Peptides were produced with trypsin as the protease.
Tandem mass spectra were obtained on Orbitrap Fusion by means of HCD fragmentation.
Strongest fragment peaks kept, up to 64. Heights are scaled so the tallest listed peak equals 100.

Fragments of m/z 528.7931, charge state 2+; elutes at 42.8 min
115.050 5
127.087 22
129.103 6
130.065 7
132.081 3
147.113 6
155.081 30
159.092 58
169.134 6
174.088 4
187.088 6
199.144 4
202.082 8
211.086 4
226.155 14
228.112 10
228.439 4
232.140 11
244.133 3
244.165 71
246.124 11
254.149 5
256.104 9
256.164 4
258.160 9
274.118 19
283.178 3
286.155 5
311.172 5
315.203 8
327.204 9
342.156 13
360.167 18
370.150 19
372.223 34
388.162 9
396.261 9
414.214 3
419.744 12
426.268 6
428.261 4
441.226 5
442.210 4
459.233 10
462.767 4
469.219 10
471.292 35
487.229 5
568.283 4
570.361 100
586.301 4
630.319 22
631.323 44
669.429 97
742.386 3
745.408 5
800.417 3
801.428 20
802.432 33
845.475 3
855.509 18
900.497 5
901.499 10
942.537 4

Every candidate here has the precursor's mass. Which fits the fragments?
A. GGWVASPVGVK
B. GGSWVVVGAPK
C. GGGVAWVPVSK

Answer: B

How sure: very high
Peak assignments: 115.05 [b2], 129.10 [y1-H2O], 147.11 [y1], 159.09 [immonium W], 174.09 [a3], 199.14 [int VV], 202.08 [b3], 226.16 [y2-H2O], 244.17 [y2], 246.12 [int SW-CO], 256.16 [int VVG], 258.16 [int WV-CO], 274.12 [int SW], 286.16 [int WV], 315.20 [y3], 327.20 [int VVGA], 360.17 [a4], 370.15 [b4-H2O], 372.22 [y4], 388.16 [b4], 419.74 [y8-NH3 2+], 428.26 [y8 2+], 459.23 [a5], 462.77 [y9-H2O 2+], 469.22 [b5-H2O], 471.29 [y5], 487.23 [b5], 568.28 [b6-H2O], 570.36 [y6], 586.30 [b6], 669.43 [y7], 742.39 [b8], 855.51 [y8], 942.54 [y9]